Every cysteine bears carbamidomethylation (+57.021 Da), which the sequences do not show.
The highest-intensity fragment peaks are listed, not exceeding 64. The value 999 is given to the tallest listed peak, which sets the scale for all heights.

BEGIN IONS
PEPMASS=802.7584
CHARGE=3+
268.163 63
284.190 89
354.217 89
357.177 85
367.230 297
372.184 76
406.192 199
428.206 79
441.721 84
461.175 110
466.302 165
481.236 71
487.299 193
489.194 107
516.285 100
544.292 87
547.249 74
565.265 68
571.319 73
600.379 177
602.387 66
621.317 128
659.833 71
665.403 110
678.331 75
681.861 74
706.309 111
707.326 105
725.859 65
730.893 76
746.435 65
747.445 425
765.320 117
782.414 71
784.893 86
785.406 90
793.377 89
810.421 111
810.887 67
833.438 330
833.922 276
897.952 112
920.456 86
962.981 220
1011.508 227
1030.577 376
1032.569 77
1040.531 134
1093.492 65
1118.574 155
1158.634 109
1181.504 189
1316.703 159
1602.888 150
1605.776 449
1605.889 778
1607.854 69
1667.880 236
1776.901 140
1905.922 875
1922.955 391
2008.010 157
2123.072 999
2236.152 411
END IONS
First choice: AVLTVQEPHDGTQPWFISKPR
Confidence: 0.99
Calculated mass: 2405.2492 Da
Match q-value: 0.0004
Protein: Myosin light chain kinase, smooth muscle (Mylk, Q6PDN3)
Location: 696-716
Organism: Mus musculus
Measured neutral mass: 2405.253 Da
Residues whose order the peaks leave open: A1-V2, H9-D10, G11-T12, P14-W15, S18-R21
Fragment matches: y18 = 2123.072 | y16-NH3 = 1905.922 | y6 = 747.445 | y19 = 2236.152 | y16 = 1922.955 | y8 = 1030.577 | y14^2 = 833.438 | b4-H2O = 367.230 | y17^2 = 1011.508 | y4 = 487.299 | y5 = 600.379 | b5-H2O = 466.302 | y11 = 1316.703 | y19^2 = 1118.574 | y15-H2O = 1776.901 | y15^2 = 897.952 | y9 = 1158.634 | PWFI internal = 544.292 | y13^2 = 784.893 | VQE internal = 357.177 | y9-NH3^2 = 571.319

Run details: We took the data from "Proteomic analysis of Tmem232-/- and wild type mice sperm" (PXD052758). The sample analysed here came from Mus musculus. The study asks how loss of the transmembrane protein TMEM232 causes immotile, malformed sperm and male infertility in mice. Sperm from caudal epididymides of three Tmem232 knockout and three wild-type adult mice were compared by TMT-labelled quantitative proteomics. The sample: material: sperm from caudal epididymis; time: 8 weeks old; multiplexed genotypes: Tmem232 knockout and wild type. The digest was prepared with trypsin. Acquisition instrument: timsTOF Pro. Charge deconvolution was applied to those fragments whose charge was readable.